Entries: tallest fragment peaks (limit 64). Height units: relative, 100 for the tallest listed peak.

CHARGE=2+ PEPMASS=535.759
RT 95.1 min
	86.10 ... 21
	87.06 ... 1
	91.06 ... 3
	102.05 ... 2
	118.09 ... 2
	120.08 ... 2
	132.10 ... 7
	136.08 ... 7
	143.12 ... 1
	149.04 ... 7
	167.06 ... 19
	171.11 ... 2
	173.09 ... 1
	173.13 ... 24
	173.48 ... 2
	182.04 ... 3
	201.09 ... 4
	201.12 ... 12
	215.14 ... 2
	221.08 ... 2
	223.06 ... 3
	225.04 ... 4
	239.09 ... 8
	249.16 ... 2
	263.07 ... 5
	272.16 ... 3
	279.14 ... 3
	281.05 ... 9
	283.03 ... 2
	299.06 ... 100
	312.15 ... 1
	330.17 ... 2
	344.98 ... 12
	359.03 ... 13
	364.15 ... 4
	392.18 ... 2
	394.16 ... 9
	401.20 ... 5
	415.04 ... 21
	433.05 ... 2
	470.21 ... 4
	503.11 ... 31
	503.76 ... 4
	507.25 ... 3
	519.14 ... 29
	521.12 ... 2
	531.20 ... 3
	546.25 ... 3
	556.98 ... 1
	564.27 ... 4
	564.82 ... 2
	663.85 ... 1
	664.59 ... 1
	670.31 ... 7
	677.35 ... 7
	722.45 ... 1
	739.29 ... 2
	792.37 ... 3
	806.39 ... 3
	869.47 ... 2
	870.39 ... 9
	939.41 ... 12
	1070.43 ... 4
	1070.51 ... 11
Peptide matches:
1. SLAEYIDM(ox)I (very strong)
Elemental formula: C47H75N9O17S | Monoisotopic mass: 1069.5002 Da | Share of listed intensity explained: 35% | Protein match: Intraflagellar transport protein 46 homolog (IFT46, Q9NQC8) | Organism: Homo sapiens | Observed mass: 1069.503 Da
Fragment annotation: 132.10 = y1, 279.14 = y2, 394.16 = y3, 507.25 = y4, 670.31 = y5, 870.39 = y7, 201.12 = b2, 272.16 = b3, 401.20 = b4, 564.27 = b5, 677.35 = b6, 792.37 = b7, 939.41 = b8, 215.14 = y2-CH4SO, 330.17 = y3-CH4SO, 806.39 = y7-CH4SO, 546.25 = b5-H2O, 173.13 = a2, 503.76 = precursor-CH4SO 2+, 1070.51 = precursor, 364.15 = internal AEY, 392.18 = internal YID, 86.10 = imm L/I, 102.05 = imm E, 136.08 = imm Y

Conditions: Sample species: Homo sapiens. Sample details: run type: fraction series; strain: SK-N-MC expressing HLA-A*02:01; material: cells; health: Ewing sarcoma; treatment: untreated; extract: HLA class I peptides (bb7.2 immunoprecipitation); fraction: 1. No protease step here; the peptides were measured undigested. The instrument in this experiment was Orbitrap Fusion.